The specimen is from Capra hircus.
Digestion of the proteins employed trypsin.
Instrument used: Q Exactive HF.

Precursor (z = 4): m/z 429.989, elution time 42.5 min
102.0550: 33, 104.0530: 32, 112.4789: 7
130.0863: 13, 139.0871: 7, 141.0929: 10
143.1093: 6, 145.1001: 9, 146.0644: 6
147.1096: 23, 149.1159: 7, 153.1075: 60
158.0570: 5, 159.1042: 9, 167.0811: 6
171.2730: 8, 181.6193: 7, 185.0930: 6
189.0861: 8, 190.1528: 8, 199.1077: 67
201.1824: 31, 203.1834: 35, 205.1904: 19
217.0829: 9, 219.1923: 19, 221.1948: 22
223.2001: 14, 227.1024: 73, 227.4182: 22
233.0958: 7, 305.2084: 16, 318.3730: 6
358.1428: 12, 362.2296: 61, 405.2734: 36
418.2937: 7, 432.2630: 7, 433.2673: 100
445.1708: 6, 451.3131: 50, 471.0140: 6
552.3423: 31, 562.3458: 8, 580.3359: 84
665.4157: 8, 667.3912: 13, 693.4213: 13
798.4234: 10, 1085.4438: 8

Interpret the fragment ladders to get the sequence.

The precursor m/z of 429.989 at charge 4+ translates to a neutral mass of 1715.927 Da.

y series from the C-terminal end, starting value H2O + H+ (19.018):
y1 451.3131: +432.2953 = K(+304.21)
y3 667.3912: +216.0781 = a gap that could be D + T, or E + S
y4 798.4234: +131.0322 = M
Beyond the last y ion, up to the whole peptide (MH+): 918.51 = a gap, not read here

b fragments, read from the N-terminus, starting with one proton (1.007):
b1 362.2296: +361.2223 = G with the terminal +304.21
b2 433.2673: +71.0377 = A
b3 580.3359: +147.0686 = F
b4 693.4213: +113.0854 = L/I

Between the cleavages of b 693.4213 and y 798.4234, by the precursor mass: 226.10 = a gap that could be E + P

Sequence with mass gaps: [iTRAQ8plex]-GAFL<gap 226.10>M<gap 216.0781>K[iTRAQ8plex]. Mass does not tell L from I, so L stands for either.

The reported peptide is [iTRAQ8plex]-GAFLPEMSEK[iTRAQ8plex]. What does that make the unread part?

226.10 = PE (calculated 226.095)
216.0781 = SE (calculated 216.075)
Calculated mass 1715.938 Da; observed 1715.927 Da.

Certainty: 0.99
Ions assigned: 102.0550: imm(E), 104.0530: imm(M), 199.1077: PE-CO internal, 227.1024: PE internal, 305.2084: whole tag, 358.1428: PEM internal, 362.2296: b1+, 405.2734: a2+, 433.2673: b2+, 445.1708: PEMS internal, 451.3131: y1+, 552.3423: a3+, 562.3458: y2-H2O+, 580.3359: b3+, 667.3912: y3+, 693.4213: b4+, 798.4234: y4+